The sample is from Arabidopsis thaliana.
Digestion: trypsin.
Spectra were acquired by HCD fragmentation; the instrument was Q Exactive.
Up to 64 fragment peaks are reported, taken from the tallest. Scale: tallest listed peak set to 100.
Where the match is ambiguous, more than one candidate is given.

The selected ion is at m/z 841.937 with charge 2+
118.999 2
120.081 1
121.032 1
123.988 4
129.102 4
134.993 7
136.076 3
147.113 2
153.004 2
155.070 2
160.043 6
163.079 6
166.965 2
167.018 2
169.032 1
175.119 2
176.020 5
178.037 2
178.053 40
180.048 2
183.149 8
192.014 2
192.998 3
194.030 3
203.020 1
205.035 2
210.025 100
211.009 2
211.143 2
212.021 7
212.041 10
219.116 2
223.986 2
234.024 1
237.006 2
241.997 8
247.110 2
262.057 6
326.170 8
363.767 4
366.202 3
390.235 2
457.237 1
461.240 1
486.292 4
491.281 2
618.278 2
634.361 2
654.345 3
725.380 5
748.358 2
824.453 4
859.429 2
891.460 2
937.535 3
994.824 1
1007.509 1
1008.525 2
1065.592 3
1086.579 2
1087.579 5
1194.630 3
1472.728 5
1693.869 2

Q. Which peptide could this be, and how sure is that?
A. PIDYEQLVAYTGSVK
How sure: 0.99
Alternatives: nothing close

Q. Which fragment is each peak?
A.
| m/z | ion |
|---|---|
| 129.10 | y1-H2O |
| 136.08 | immonium Y |
| 147.11 | y1 |
| 183.15 | a2 |
| 211.14 | b2 |
| 326.17 | b3 |
| 390.24 | y4 |
| 491.28 | y5 |
| 618.28 | b5 |
| 654.35 | y6 |
| 725.38 | y7 |
| 824.45 | y8 |
| 937.54 | y9 |
| 1065.59 | y10 |
| 1194.63 | y11 |
| 1472.73 | y13 |

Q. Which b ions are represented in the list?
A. b2, b3 and b5.

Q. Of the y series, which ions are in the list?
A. y1, y4, y5, y6, y7, y8, y9, y10, y11 and y13.

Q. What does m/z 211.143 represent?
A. The peak at m/z 211.143 is b2: the first 2 residues (PI), charge 1+.

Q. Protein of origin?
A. Coilin (COIL, Q8RWK8), residues 407 to 421.